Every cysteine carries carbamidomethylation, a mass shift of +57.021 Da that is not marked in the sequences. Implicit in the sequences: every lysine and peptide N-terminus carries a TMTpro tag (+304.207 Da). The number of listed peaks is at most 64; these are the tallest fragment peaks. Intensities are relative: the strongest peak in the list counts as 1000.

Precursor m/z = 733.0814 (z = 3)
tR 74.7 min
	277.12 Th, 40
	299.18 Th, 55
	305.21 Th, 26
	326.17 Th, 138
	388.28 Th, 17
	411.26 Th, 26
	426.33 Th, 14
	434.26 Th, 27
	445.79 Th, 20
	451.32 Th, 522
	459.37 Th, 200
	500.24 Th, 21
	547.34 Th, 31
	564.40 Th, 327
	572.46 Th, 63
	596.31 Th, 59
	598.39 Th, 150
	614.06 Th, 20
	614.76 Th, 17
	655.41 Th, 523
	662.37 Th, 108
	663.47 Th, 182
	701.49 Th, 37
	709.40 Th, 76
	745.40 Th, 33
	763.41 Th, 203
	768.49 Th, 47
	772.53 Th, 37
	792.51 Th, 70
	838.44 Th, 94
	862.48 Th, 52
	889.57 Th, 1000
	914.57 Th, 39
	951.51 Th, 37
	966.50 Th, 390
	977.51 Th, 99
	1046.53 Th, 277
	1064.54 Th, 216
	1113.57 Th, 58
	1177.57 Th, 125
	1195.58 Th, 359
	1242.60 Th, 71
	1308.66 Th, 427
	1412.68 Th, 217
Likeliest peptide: ELDTVDSMIPEVIK - high
PTMs: only the fixed ones | Chemical formula: C85[13C]14H167N17[15N]4O31S | Precursor mass error: +0.7 ppm | Share of listed intensity explained: 66% | Cleavages seen: 13 of 13 | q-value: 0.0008 | From protein: Multidrug resistance-associated protein 1 (ABCC1, P33527) | Protein's organism: Homo sapiens | Order not shown by the fragments: none
Matched peaks: 305.21 (intact tag), 326.17 (int PEV), 434.26 (b1), 451.32 (y1), 547.34 (b2), 564.40 (y2), 662.37 (b3), 663.47 (y3), 709.40 (y10-NH3++), 745.40 (b4-H2O), 763.41 (b4), 792.51 (y4), 862.48 (b5), 889.57 (y5), 977.51 (b6), 1046.53 (b7-H2O), 1064.54 (b7), 1177.57 (b8-H2O), 1195.58 (b8), 1308.66 (b9)

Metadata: The sample was sourced from Homo sapiens. Experimental condition: run type: fraction series; extract: whole proteome (no phospho-enrichment); tmt channels: vehicle (DMSO) or ALK inhibitor (AL1), monoculture or coculture with fibroblasts, 4 replicates each; fraction: 11. The proteins were cleaved with trypsin. The instrument used was Q Exactive.